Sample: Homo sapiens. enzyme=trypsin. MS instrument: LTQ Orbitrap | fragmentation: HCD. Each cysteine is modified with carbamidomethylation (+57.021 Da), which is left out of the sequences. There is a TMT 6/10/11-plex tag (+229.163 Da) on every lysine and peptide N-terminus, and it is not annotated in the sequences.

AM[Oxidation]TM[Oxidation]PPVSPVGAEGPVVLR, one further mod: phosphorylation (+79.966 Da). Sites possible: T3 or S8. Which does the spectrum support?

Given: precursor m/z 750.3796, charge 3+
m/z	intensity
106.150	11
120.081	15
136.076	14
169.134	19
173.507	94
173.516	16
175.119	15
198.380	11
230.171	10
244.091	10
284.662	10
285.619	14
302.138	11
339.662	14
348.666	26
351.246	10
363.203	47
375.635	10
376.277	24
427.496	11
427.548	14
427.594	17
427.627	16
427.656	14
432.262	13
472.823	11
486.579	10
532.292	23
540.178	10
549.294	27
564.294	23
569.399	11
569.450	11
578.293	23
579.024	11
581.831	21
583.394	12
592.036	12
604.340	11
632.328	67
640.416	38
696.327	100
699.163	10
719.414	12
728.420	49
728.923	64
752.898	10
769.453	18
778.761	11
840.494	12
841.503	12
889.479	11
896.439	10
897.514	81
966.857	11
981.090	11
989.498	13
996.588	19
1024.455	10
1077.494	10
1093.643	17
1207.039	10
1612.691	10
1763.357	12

Result: site S8, AM[Oxidation]TM[Oxidation]PPVS[Phospho]PVGAEGPVVLR. Take b3 at 549.294, b4 at 696.327 and b7 at 989.498: this evidence fits S8 and not T3.

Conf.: 0.99
Ions assigned: 175.119 -> y1, 230.171 -> cleaved tag, 549.294 -> b3, 581.831 -> y12-98(2+), 583.394 -> y5, 632.328 -> b4-64, 640.416 -> y6, 696.327 -> b4, 728.420 -> y15-98(2+), 728.923 -> y15-98(2+) M+1, 769.453 -> y7, 840.494 -> y8, 841.503 -> y8 M+1, 897.514 -> y9, 989.498 -> b7, 996.588 -> y10, 1093.643 -> y11